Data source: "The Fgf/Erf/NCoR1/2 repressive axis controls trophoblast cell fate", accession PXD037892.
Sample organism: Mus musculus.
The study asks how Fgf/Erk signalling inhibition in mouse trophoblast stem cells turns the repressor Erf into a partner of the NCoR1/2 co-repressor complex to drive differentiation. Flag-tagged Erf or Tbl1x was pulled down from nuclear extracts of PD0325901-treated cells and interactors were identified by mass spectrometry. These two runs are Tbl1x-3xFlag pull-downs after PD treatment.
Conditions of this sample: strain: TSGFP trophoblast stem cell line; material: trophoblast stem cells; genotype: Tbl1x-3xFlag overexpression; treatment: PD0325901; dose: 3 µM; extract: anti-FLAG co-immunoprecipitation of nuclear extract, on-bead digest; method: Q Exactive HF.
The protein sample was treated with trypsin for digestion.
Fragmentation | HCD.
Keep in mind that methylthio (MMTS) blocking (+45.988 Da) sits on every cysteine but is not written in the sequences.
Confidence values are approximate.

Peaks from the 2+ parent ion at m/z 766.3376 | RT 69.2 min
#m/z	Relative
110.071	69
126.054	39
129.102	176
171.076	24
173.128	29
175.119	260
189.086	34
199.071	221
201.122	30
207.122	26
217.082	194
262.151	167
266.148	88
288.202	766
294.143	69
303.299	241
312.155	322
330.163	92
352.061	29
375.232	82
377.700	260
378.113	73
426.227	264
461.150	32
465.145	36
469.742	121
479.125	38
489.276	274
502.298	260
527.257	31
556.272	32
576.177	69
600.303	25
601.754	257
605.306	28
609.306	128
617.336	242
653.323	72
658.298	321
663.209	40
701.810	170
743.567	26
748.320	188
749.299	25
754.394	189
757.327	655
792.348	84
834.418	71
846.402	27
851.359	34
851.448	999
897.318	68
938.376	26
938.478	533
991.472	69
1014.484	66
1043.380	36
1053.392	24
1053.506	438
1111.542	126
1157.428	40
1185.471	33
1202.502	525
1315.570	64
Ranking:
1) ESLCDSPHQNLSR (99%)
Modified residues: only the fixed ones
Calculated monoisotopic mass: 1530.6555 Da
Precursor error: +3.4 ppm
Intensity explained: 73%
Backbone bonds with an ion: 12 of 12
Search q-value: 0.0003
Source protein: U2 snRNP-associated SURP motif-containing protein (U2surp, Q6NV83)
Location: 62-74
Taxon: Mus musculus
Observed mass: 1530.661 Da
Annotation: 175.119: y(1) | 262.151: y(2) | 375.232: y(3) | 489.276: y(4) | 617.336: y(5) | 754.394: y(6) | 377.700: y(6)^2 | 851.448: y(7) | 426.227: y(7)^2 | 938.478: y(8) | 469.742: y(8)^2 | 1053.506: y(9) | 527.257: y(9)^2 | 1202.502: y(10) | 601.754: y(10)^2 | 658.298: y(11)^2 | 701.810: y(12)^2 | 217.082: b(2) | 330.163: b(3) | 1043.380: b(9) | 1157.428: b(10) | 600.303: y(5)-17 | 834.418: y(7)-17 | 1185.471: y(10)-17 | 199.071: b(2)-18 | 312.155: b(3)-18 | 461.150: b(4)-18 | 576.177: b(5)-18 | 663.209: b(6)-18 | 897.318: b(8)-18 | 189.086: a(2) | 757.327: parent-18^2 | 173.128: int. SL-28 | 201.122: int. SL | 352.061: int. CDS | 378.113: int. LCD | 465.145: int. SLCD | 110.071: imm(H)